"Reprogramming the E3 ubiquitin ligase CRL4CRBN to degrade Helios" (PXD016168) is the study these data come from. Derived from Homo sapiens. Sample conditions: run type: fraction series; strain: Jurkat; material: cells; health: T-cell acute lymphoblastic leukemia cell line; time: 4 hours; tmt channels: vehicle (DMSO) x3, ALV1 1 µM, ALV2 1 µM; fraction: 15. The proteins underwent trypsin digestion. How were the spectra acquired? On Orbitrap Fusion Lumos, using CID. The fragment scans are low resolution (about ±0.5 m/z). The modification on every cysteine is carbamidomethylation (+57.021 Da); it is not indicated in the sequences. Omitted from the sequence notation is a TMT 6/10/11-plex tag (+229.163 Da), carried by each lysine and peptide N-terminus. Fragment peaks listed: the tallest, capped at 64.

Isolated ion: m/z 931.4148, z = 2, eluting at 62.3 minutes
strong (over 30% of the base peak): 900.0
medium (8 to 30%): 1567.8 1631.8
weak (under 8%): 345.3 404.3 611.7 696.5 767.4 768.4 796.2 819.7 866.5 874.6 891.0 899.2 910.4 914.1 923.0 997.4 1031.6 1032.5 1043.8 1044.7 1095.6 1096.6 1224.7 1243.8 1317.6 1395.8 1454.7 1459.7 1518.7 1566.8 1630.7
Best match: DFM[+15.9949]VQGGDFSEGN[+0.9840]GR
Confidence in the match: 0.70
Other contenders: none of these 0.30
Peak labels: 345.3 (b1+); 404.3 (y4+); 767.4 (y7+); 866.5 (b5+); 1095.6 (b8+); 1630.7 (b13+)